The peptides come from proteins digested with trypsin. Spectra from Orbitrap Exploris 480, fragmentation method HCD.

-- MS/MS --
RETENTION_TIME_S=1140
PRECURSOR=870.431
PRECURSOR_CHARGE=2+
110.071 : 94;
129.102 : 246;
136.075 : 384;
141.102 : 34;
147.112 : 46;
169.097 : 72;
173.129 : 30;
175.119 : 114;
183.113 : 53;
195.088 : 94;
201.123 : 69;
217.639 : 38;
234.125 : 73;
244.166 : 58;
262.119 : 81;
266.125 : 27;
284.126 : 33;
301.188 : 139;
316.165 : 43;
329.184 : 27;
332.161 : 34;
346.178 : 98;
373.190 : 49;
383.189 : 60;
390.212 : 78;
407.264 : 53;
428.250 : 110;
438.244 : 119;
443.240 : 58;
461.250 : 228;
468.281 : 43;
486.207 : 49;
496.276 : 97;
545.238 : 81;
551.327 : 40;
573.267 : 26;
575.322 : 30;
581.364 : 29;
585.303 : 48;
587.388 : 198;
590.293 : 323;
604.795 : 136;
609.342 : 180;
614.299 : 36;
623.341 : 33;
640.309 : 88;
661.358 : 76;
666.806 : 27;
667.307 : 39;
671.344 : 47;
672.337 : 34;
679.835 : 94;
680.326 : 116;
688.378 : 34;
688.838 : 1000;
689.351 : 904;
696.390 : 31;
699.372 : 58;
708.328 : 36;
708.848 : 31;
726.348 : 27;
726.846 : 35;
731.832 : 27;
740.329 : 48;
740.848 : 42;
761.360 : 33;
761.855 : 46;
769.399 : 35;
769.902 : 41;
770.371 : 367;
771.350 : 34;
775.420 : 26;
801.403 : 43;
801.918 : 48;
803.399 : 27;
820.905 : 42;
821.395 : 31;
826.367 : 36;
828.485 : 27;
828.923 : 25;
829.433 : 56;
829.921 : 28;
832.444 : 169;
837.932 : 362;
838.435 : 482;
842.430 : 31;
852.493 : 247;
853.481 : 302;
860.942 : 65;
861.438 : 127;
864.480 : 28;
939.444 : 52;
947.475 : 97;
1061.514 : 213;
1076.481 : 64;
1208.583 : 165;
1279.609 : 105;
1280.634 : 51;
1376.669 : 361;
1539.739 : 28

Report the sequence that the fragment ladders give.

Neutral precursor mass: 1738.847 Da, from m/z 870.431 at charge 2+.

y ladder, starting at 19.018 for water plus a proton, read from the C-terminus:
y1 147.112: +128.094 = K
y2 244.166: +97.054 = P
y3 301.188: +57.022 = G
y4 438.244: +137.056 = H
y5 551.327: +113.083 = L/I
y7 775.420: +224.093 = maybe H + S; order not shown
y8 832.444: +57.024 = G
y9 947.475: +115.031 = D
y10 1061.514: +114.039 = N
y11 1208.583: +147.069 = F
y12 1279.609: +71.026 = A
y13 1376.669: +97.060 = P
y14 1539.739: +163.070 = Y
Gap from the last y ion to MH+: 200.12 = maybe L/I + S, or T + V; order not shown

Partial sequence: [200.12]YPAFNDG[224.093]LHGPK. Read L as L or I.

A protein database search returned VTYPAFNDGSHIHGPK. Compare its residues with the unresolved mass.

200.12 Da is VT, whose residues add up to 200.116.
224.093 Da is SH, whose residues add up to 224.091.
Whole peptide: calculated 1738.843 Da, measured 1738.847.

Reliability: 0.99
Peaks accounted for: 147.112 (y1) | 244.166 (y2) | 301.188 (y3) | 438.244 (y4) | 551.327 (y5) | 775.420 (y7) | 832.444 (y8) | 947.475 (y9) | 1061.514 (y10) | 1208.583 (y11) | 604.795 (y11²⁺) | 1279.609 (y12) | 640.309 (y12²⁺) | 1376.669 (y13) | 688.838 (y13²⁺) | 1539.739 (y14) | 770.371 (y14²⁺) | 820.905 (y15²⁺) | 201.123 (b2) | 129.102 (y1-H2O) | 679.835 (y13-H2O²⁺) | 680.326 (y13-NH3²⁺) | 761.360 (y14-H2O²⁺) | 761.855 (y14-NH3²⁺) | 183.113 (b2-H2O) | 346.178 (b3-H2O) | 740.329 (b14-NH3²⁺) | 173.129 (a2) | 141.102 (int. PA-CO) | 169.097 (int. PA) | 234.125 (int. FN-CO) | 262.119 (int. FN) | 316.165 (int. PAF) | 332.161 (int. YPA) | 545.238 (int. PAFND) | 110.071 (imm H) | 136.075 (imm Y)
Likely also present: HGAGYKNM[+15.9949]LQSEFIK, 2+, precursor 869.93. Ions: 195.088 (b2) | 266.125 (b3) | 407.264 (y3) | 486.207 (b5) | 623.341 (y5) | 864.480 (y7)